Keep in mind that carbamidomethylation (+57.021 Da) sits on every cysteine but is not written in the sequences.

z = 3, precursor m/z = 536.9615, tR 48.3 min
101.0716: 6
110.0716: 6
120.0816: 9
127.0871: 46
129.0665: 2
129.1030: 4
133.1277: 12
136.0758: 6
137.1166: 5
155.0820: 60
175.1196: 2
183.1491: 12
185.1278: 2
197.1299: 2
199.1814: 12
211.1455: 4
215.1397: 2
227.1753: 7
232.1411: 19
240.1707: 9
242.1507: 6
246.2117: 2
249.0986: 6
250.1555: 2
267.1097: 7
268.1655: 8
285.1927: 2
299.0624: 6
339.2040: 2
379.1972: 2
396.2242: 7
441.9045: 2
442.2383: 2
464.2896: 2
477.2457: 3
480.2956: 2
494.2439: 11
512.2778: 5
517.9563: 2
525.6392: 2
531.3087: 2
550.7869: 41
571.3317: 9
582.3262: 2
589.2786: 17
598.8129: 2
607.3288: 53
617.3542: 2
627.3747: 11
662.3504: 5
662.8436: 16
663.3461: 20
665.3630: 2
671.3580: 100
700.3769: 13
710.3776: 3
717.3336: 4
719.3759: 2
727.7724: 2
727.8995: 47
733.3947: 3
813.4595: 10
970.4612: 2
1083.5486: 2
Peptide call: GPIQILNRQPMEGR, very strong
Calculated monoisotopic mass: 1607.8566 Da; Mass error: +3.8 ppm; Protein: DNA-directed RNA polymerase II subunit RPB2 (POLR2B, P30876); Position in protein: 1065-1078; Species: Homo sapiens; Neutral mass: 1607.863 Da
Identified fragments:
imm(Q) 101.07
a2 127.09
b2 155.08
y1 175.12
internal-PI-28 183.15
internal-IL-28 199.18
internal-PI 211.15
internal-IL 227.18
y2 232.14
a3 240.17
internal-IQ 242.15
b3-18 250.16
b3 268.17
internal-PIQ 339.20
b4-17 379.20
b4 396.22
y8^2+ 494.24
y13^3+ 517.96
y9^2+ 550.79
y5 589.28
y10-17^2+ 598.81
y10^2+ 607.33
y11-18^2+ 662.35
y11-17^2+ 662.84
y11-17^2+ 13C 663.35
y11^2+ 671.36
y6 717.33
y12^2+ 727.90
y8-17 970.46
y9-17 1083.55

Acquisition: The sample was obtained from Homo sapiens. The sample: extract: whole proteome; method: triplex SILAC (light/medium/heavy), basic reversed-phase fractionation, Q Exactive; silac mix: light DMSO, medium lenalidomide 1 uM, heavy lenalidomide 10 uM; fraction: 12. Protease: trypsin. Fragmentation | HCD.